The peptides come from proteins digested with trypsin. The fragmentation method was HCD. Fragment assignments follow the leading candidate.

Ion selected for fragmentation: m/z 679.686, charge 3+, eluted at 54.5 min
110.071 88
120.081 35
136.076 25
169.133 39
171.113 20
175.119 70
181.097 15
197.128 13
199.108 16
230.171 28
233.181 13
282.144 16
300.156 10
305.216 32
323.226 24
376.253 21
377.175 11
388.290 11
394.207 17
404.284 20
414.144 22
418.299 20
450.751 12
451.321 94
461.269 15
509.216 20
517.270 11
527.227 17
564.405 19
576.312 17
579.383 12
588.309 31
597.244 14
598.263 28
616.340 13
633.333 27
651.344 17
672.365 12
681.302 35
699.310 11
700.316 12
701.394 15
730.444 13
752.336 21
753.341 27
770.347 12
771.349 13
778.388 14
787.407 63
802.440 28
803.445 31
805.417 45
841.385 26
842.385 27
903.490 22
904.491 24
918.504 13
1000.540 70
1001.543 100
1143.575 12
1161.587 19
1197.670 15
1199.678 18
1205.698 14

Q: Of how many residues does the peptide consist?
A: Length: 19 residues.

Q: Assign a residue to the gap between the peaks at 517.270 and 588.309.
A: Taking the difference yields 71.039, in agreement with alanine (A), residue mass 71.037.

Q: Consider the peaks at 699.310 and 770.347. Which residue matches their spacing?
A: The peaks are 71.037 apart, matching alanine (A) with residue mass 71.037.

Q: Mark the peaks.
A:
175.119,y1 +R
517.270,y4 +QVD
588.309,y5 +A
701.394,y6 +L
802.440,y7 +T
903.490,y8 +T
1000.540,y9 +P
414.144,b3 +[+42.0106]-M[+15.9949]HS
527.227,b4 +L
598.263,b5 +A
699.310,b6 +T
770.347,b7 +A
841.385,b8 +A
803.445,y16-H2O^2
509.216,b4-H2O
681.302,b6-H2O
752.336,b7-H2O
282.144,int. PTT-H2O
300.156,int. PTT
110.071,immonium H
842.385,b8 iso1
904.491,y8 iso1

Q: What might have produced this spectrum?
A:
1. [+42.0106]-M[+15.9949]HSLATAAPVPTTLAQVDR	very strong, 99%

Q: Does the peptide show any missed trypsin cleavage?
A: No.

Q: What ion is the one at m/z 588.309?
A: The annotation at m/z 588.309 is y5, which stands for the last 5 residues (AQVDR), charge 1+.